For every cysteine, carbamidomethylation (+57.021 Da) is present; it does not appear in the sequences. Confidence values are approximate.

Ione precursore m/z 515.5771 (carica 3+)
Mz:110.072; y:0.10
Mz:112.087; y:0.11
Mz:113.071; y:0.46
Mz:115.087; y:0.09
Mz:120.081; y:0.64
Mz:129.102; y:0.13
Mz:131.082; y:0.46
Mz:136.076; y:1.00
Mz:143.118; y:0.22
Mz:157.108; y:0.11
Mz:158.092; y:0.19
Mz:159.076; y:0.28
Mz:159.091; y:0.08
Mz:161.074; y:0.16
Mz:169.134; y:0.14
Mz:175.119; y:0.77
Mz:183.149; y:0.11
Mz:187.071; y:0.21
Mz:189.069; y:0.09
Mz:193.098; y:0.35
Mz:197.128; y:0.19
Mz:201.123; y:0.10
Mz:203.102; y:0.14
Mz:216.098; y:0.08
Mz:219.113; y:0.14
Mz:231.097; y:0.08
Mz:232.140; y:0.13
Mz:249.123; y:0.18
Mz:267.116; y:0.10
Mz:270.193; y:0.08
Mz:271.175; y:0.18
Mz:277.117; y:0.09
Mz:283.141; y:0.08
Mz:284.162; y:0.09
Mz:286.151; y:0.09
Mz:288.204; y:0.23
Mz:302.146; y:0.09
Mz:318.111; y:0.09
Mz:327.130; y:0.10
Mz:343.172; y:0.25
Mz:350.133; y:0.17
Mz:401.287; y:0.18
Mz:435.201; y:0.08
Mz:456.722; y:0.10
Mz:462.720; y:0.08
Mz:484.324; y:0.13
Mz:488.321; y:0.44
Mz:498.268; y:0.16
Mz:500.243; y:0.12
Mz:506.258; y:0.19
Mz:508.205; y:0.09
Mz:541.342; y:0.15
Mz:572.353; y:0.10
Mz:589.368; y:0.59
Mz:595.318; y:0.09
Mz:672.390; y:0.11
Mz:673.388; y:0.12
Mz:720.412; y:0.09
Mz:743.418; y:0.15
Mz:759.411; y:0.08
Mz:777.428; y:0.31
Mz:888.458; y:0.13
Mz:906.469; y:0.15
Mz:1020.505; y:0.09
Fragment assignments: 112.087 [immonium R-NH3] | 131.082 [a2] | 136.076 [immonium Y] | 157.108 [y1-H2O] | 158.092 [y1-NH3] | 159.076 [b2] | 161.074 [GM-CO internal] | 175.119 [y1] | 187.071 [GE internal] | 189.069 [GM internal] | 201.123 [SI internal] | 216.098 [b3] | 270.193 [y2-H2O] | 271.175 [y2-NH3] | 288.204 [y2] | 318.111 [MEG internal] | 327.130 [b4-H2O] | 350.133 [GEY internal] | 401.287 [y3] | 488.321 [y4] | 508.205 [b5] | 589.368 [y5] | 720.412 [y6] | 759.411 [y7-H2O] | 777.428 [y7] | 888.458 [y8-H2O] | 906.469 [y8]
What it could be:
1. SAGEYMEGMTSIIR [very high]
PTMs: none
Chemical formula: C64H105N17O23S2
Intensity explained: 53%
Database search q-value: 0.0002
Measured neutral mass: 1543.709 Da

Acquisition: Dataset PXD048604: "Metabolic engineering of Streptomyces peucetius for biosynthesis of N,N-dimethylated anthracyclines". Sample from Streptomyces peucetius subsp. caesius. Cleavage enzyme: trypsin. Data were collected with HCD fragmentation on Q Exactive HF.